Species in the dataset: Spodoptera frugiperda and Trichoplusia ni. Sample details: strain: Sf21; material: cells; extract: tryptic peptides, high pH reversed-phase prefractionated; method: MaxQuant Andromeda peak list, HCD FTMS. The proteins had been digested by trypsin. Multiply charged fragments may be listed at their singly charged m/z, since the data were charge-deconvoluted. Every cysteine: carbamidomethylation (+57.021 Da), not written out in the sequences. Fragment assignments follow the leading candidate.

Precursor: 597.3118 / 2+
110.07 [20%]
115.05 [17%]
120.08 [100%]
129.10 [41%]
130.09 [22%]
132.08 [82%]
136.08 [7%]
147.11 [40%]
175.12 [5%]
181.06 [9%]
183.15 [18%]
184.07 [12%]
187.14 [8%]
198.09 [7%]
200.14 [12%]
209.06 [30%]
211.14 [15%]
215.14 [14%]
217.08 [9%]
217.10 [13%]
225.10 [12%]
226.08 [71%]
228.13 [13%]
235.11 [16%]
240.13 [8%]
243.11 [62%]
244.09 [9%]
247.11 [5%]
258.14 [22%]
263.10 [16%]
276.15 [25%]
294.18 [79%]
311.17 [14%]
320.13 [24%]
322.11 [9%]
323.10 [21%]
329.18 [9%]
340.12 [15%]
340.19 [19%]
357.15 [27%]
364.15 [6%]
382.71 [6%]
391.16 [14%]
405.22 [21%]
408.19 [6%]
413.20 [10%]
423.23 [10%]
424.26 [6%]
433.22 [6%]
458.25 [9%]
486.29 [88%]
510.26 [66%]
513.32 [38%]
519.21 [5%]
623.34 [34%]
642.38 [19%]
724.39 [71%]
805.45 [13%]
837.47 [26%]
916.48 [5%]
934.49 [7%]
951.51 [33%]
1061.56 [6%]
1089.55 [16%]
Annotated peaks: 147.11 is y1 +K, 294.18 is y2 +F, 423.23 is y3 +E, 510.26 is y4 +S, 623.34 is y5 +L, 724.39 is y6 +T, 837.47 is y7 +I, 951.51 is y8 +N, 243.11 is b2 +NQ, 357.15 is b3 +N, 129.10 is y1-18, 130.09 is y1-17, 405.22 is y3-18, 934.49 is y8-17, 1061.56 is y9-18, 225.10 is b2-18, 226.08 is b2-17, 340.12 is b3-17, 187.14 is IT-28 internal, 200.14 is NI-28 internal, 215.14 is IT internal, 217.08 is SE internal, 228.13 is NI internal, 311.17 is NIT-18 internal, 329.18 is NIT internal, 364.15 is SEF internal, 120.08 is F immonium
Interpretation: NQNITLSEFK (very high)
Mods: none
Elemental formula: C52H84N14O18
Mass error: +0.2 ppm
Share of listed intensity explained: 56%
Bonds covered: 8 of 9
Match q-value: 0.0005
Order not fixed by the main ion series: N1-Q2